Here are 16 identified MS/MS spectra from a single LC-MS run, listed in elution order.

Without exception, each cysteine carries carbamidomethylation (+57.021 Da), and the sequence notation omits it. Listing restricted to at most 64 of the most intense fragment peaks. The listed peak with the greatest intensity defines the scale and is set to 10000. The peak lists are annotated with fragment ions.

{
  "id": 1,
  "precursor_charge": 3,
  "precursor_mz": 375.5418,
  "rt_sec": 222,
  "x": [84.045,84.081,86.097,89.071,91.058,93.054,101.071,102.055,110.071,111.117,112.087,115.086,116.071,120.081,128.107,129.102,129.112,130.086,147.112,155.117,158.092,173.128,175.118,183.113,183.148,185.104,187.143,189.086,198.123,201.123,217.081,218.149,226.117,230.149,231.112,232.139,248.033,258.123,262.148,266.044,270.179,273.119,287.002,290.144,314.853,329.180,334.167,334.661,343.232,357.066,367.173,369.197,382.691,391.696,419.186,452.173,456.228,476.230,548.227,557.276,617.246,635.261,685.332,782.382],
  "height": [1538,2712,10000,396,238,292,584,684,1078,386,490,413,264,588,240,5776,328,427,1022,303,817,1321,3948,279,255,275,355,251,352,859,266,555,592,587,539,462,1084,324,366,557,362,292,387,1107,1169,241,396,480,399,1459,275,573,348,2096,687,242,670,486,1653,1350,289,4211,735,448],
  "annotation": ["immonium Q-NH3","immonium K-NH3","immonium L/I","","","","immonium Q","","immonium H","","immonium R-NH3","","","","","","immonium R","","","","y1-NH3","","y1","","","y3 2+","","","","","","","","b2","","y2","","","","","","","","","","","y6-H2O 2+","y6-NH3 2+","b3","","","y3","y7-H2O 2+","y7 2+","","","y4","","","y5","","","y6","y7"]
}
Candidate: TKLPQTSHGR (99%)
Error: -5.5 ppm
Bonds covered: 8 of 9
From protein: Uncharacterized protein (NITMOv2_3097, A0A0K2GEW9)
Taxon: Nitrospira moscoviensis

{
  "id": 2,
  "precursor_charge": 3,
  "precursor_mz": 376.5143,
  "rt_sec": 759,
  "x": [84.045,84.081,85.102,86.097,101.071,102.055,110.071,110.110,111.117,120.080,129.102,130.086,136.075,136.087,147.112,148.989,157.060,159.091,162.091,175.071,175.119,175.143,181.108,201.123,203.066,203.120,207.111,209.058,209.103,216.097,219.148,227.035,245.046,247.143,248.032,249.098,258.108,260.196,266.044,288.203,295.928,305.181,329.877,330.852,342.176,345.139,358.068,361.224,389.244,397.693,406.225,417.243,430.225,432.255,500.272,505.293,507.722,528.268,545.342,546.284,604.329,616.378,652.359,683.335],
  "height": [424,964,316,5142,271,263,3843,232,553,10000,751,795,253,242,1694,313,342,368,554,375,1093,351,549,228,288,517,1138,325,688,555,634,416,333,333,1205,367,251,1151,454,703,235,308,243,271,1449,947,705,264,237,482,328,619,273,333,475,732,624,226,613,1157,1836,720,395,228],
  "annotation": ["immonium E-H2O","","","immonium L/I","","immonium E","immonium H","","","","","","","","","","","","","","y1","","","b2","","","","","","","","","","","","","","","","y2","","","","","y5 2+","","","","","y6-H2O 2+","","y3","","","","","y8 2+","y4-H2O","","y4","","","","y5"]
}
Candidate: LSDEHEEIR (99%)
Error: -3.9 ppm
Bonds covered: 7 of 8
From protein: 4-diphosphocytidyl-2-C-methyl-D-erythritol kinase (ispE, A0A0K2G7X7)
Taxon: Nitrospira moscoviensis

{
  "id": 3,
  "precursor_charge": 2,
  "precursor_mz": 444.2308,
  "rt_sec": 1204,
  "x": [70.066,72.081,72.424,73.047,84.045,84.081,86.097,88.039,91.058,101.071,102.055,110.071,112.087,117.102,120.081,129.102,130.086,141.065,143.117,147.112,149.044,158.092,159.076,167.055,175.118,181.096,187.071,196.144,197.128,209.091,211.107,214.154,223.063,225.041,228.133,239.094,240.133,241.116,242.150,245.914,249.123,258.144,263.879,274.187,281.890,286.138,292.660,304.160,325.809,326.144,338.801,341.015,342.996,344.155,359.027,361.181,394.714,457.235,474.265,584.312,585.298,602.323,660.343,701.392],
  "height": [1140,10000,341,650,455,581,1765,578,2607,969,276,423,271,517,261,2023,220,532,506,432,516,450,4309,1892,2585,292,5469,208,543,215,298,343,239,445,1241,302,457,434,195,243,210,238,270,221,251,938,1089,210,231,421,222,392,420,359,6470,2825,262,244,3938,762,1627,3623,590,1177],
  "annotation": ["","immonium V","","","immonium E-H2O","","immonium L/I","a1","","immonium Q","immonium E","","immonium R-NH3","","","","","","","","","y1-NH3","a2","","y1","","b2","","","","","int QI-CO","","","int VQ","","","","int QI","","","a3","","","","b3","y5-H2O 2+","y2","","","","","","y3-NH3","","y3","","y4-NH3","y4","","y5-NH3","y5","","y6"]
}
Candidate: DAVQIGER (99%)
Error: -4.3 ppm
Bonds covered: 6 of 7
From protein: Adenine phosphoribosyltransferase (apt, A0A0K2G9E4)
Taxon: Nitrospira moscoviensis

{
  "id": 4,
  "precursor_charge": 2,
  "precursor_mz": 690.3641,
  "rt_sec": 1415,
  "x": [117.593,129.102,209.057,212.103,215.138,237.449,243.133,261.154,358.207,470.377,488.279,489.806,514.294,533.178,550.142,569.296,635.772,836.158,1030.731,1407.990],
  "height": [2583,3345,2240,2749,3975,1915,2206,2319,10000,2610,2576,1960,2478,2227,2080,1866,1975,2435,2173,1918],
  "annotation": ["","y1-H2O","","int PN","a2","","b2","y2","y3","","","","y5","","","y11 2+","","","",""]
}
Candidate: IENSTAHIGVPNK (90%)
Error: -4.9 ppm
Bonds covered: 4 of 12
From protein: Chromosomal replication initiator protein DnaA (dnaA, A0A0K2G696)
Taxon: Nitrospira moscoviensis

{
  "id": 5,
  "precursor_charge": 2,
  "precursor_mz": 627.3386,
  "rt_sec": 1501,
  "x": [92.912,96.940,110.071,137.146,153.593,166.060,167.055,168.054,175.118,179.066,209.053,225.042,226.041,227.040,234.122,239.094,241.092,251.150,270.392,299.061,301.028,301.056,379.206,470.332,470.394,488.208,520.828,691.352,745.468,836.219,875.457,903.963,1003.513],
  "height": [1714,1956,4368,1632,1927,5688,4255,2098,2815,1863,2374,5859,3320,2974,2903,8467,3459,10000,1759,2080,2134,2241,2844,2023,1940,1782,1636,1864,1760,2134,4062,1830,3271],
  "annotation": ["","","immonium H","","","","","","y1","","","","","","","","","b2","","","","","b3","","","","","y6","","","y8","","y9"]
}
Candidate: IHQLAAQYPGR (90%)
Error: -4.0 ppm
Bonds covered: 4 of 10
From protein: Uncharacterized protein (NITMOv2_1731, A0A0K2GB05)
Taxon: Nitrospira moscoviensis

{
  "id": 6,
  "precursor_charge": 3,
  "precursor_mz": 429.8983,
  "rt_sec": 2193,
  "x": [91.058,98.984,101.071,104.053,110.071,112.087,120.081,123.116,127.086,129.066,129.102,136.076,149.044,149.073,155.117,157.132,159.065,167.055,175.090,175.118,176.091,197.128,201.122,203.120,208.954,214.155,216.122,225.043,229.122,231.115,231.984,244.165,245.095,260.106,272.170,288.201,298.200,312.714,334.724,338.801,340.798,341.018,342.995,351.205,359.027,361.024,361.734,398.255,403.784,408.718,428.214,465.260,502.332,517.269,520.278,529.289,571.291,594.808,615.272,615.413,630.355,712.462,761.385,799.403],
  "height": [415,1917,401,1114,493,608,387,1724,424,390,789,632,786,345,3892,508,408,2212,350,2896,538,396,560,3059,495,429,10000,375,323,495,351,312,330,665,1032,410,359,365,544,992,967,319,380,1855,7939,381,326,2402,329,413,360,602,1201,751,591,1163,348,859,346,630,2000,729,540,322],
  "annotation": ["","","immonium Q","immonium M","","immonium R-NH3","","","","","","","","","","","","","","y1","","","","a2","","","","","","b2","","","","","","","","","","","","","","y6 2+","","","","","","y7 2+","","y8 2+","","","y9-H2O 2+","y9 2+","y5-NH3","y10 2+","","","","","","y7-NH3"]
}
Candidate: VMQIDLAEGRR (99%)
Error: -2.7 ppm
Bonds covered: 6 of 10
From protein: Probable endolytic peptidoglycan transglycosylase RlpA (rlpA, A0A0K2GDM7)
Taxon: Nitrospira moscoviensis

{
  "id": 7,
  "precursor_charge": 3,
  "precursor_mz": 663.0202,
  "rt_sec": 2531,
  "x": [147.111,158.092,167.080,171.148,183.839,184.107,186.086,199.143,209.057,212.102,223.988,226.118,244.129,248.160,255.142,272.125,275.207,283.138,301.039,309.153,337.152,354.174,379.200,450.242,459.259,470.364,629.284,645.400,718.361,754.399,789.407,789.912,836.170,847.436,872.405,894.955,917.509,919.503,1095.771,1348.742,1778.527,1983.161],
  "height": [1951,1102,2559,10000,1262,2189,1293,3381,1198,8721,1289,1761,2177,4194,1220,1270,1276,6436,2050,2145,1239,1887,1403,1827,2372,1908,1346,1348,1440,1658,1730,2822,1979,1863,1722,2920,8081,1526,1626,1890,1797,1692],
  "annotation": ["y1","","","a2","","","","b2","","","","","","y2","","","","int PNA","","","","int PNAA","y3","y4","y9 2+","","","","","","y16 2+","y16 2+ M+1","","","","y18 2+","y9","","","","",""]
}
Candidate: VVPNAASSTDKPGTIVAMTK (90%)
Error: -3.4 ppm
Bonds covered: 7 of 19
From protein: Methionyl-tRNA formyltransferase (fmt, A0A0K2G7B3)
Taxon: Nitrospira moscoviensis

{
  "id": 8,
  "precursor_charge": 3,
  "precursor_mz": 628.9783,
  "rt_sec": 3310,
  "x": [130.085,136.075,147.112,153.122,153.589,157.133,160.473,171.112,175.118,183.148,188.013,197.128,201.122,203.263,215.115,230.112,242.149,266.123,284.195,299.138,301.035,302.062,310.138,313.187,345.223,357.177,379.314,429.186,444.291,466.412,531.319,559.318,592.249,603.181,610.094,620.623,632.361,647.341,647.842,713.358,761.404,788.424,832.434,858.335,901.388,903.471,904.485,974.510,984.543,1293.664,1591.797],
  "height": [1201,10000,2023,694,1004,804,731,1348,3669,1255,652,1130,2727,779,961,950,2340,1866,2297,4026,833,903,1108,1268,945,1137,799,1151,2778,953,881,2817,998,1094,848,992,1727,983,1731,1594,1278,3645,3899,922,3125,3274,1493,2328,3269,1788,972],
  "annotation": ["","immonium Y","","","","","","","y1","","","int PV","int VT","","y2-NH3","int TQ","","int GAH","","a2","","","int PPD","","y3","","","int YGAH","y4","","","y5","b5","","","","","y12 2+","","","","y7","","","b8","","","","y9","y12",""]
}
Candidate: YYGAHPPDPVTQDVLGR (90%)
Error: -1.9 ppm
Bonds covered: 7 of 16
From protein: Pup deamidase/depupylase (dop, A0A0K2GGI6)
Taxon: Nitrospira moscoviensis
Likely also present: LGLAAAETGDLVK [z=2] - 147.112 = y1; 171.112 = b2; 284.195 = b3; 632.361 = y6; 761.404 = y7; 832.434 = y8; 903.471 = y9; 974.510 = y10

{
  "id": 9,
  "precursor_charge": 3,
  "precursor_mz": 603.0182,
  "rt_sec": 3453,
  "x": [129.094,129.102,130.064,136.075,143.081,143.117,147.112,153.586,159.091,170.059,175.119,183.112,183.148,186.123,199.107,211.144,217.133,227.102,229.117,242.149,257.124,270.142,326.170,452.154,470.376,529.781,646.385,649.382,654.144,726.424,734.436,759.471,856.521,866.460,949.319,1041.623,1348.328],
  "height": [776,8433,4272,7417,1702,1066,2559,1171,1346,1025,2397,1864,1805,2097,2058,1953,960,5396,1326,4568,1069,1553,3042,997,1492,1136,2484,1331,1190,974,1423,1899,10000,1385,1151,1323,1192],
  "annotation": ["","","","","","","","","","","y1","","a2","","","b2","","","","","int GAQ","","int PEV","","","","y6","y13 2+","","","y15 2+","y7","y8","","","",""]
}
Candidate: LPEVAGAQGKPLSISALR (90%)
Error: -2.0 ppm
Bonds covered: 7 of 17
From protein: Uncharacterized protein (NITMOv2_4475, A0A0K2GIZ3)
Taxon: Nitrospira moscoviensis

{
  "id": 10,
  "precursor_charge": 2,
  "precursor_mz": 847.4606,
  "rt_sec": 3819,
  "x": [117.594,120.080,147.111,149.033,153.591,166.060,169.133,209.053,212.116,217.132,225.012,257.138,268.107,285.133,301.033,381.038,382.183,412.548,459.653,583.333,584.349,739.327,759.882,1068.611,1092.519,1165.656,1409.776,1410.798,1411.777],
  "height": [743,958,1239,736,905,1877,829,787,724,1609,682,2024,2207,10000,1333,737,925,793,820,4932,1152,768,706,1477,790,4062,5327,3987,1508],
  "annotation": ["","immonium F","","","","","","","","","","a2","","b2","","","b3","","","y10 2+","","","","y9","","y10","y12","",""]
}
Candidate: FHPFPPSNLQLIQR (90%)
Error: -2.0 ppm
Bonds covered: 4 of 13
From protein: Response regulatory domain-containing protein (NITMOv2_3912, A0A0K2GH57)
Taxon: Nitrospira moscoviensis

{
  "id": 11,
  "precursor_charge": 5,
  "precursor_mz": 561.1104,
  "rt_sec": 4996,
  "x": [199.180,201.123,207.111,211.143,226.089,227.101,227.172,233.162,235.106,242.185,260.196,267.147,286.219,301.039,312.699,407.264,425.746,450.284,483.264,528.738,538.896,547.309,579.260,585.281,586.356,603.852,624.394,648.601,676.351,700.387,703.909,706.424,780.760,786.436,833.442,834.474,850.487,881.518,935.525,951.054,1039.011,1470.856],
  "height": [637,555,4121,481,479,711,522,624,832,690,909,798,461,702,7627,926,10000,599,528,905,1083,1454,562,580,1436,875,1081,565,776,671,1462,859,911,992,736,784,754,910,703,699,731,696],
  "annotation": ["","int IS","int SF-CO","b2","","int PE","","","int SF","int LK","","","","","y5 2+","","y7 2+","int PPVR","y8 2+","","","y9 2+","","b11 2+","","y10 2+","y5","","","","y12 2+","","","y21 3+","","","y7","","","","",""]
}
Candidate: LPSFGEATTHQLISLLKDPEPPVRR (90%)
Error: -2.8 ppm
Bonds covered: 9 of 24
From protein: HEAT repeat domain-containing protein (NITMOv2_0190, A0A0K2G6S4)
Taxon: Nitrospira moscoviensis

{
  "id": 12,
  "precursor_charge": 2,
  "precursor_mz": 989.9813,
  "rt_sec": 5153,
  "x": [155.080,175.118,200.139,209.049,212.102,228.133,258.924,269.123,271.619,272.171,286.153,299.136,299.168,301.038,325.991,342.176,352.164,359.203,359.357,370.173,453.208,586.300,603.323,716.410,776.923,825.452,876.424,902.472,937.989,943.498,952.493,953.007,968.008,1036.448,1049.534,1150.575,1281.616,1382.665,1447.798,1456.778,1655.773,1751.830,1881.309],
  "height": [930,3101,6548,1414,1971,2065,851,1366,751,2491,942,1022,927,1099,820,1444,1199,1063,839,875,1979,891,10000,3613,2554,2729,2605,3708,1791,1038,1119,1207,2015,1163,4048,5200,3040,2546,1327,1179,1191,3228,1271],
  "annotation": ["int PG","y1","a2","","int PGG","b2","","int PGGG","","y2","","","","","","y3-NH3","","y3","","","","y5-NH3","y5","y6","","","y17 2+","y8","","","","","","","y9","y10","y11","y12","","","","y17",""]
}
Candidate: NLPGGGTTMTFGEIPFSPR (99%)
Error: -7.0 ppm
Bonds covered: 11 of 18
From protein: Negative regulator of genetic competence ClpC/MecB (clpC, A0A0K2GD33)
Taxon: Nitrospira moscoviensis

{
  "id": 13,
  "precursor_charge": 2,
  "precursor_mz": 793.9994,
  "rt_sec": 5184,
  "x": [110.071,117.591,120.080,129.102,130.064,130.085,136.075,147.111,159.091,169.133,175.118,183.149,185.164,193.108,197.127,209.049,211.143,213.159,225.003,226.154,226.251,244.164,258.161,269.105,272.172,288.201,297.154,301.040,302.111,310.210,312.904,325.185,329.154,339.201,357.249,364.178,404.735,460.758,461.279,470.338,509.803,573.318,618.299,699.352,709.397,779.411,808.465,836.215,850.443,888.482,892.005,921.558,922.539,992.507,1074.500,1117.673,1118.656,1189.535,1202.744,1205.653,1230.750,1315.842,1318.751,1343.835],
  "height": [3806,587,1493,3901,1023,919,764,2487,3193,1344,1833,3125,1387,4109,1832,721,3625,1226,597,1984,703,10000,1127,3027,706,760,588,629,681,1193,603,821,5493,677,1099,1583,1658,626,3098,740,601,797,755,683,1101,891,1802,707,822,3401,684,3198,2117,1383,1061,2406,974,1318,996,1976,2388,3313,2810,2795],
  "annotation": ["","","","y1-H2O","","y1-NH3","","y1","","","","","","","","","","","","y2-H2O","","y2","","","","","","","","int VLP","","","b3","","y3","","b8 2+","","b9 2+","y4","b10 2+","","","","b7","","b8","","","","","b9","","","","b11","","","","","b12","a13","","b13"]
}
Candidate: RGDPIGLVLPVLLPK (99%)
Error: -4.8 ppm
Bonds covered: 9 of 14
From protein: Uncharacterized protein (NITMOv2_3355, A0A0K2GGJ7)
Taxon: Nitrospira moscoviensis

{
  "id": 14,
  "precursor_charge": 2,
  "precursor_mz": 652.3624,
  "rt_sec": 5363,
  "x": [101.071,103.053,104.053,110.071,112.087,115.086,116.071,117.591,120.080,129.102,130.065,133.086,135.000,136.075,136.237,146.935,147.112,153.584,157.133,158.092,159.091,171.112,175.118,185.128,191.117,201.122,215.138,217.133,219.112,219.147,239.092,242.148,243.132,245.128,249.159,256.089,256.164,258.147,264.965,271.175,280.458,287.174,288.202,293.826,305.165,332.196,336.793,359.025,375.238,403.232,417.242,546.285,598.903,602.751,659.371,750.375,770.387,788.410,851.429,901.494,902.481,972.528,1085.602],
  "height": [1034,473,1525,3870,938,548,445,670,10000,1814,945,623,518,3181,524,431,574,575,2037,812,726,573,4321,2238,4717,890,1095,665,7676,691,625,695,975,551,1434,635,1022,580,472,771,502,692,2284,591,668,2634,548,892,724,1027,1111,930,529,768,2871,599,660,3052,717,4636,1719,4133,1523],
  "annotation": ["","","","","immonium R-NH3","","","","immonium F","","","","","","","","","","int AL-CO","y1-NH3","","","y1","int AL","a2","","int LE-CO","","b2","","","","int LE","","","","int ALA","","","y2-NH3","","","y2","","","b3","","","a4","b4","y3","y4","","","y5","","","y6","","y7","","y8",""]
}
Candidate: FALALELEELR (99%)
Error: -6.2 ppm
Bonds covered: 9 of 10
From protein: Uncharacterized protein (NITMOv2_3138, A0A0K2GG02)
Taxon: Nitrospira moscoviensis

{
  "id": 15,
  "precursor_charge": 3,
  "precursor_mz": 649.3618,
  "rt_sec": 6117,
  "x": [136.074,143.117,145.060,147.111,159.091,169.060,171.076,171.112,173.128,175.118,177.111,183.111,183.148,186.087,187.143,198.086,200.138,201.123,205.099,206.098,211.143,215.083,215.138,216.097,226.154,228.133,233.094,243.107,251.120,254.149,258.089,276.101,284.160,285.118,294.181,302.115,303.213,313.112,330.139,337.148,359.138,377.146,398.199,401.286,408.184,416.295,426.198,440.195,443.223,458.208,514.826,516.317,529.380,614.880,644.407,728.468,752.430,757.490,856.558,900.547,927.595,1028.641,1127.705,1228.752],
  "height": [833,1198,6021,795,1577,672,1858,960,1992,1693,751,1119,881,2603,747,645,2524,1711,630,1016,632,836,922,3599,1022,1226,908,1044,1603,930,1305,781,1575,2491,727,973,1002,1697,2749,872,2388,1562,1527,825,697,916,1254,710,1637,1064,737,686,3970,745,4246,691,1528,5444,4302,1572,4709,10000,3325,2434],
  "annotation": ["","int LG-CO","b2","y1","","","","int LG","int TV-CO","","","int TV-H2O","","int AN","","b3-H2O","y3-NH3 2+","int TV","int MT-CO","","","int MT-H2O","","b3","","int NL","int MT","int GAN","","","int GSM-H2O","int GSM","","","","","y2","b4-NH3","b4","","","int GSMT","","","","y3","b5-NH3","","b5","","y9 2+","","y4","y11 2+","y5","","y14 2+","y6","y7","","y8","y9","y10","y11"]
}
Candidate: SGANLGSMTVTAVLDLLRK (99%)
Error: -1.6 ppm
Bonds covered: 15 of 18
From protein: Threonine--tRNA ligase (thrS, A0A0K2G831)
Taxon: Nitrospira moscoviensis

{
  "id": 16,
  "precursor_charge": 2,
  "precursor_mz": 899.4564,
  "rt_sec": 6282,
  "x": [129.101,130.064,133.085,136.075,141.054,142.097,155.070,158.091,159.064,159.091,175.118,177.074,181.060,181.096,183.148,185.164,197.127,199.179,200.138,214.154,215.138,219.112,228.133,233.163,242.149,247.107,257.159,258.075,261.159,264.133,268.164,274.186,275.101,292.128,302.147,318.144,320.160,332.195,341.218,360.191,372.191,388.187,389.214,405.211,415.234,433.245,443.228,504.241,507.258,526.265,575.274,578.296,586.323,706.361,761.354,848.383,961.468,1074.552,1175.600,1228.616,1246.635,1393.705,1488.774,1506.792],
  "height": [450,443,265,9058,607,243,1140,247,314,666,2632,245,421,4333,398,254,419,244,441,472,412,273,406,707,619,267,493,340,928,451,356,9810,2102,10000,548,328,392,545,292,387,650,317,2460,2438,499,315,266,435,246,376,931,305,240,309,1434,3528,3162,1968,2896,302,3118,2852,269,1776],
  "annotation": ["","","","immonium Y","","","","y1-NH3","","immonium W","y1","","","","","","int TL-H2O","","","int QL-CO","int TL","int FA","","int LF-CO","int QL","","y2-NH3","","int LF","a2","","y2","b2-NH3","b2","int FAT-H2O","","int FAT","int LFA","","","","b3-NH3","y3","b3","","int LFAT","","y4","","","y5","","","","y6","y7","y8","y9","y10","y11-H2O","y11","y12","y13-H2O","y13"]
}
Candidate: YQLFATLLSWADDVR (99%)
Error: -6.4 ppm
Bonds covered: 13 of 14
From protein: Pyruvate, phosphate dikinase (ppdK, A0A0K2GF53)
Taxon: Nitrospira moscoviensis

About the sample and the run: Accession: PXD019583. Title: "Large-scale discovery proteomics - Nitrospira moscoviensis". Biological source: Nitrospira moscoviensis. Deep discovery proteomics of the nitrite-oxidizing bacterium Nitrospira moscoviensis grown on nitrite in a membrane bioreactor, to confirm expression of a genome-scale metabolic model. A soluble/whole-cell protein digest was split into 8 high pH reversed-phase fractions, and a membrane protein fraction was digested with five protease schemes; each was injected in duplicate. Experimental condition: run type: fraction series; strain: M-1; genome: NZ_CP011801.1; material: cells; medium: NOB mineral salts medium with nitrite; setting: membrane bioreactor, steady state; extract: soluble protein fraction, high pH reversed-phase fractionated; fraction: high pH fraction 8. Proteins were digested with trypsin. Instrument | Q Exactive.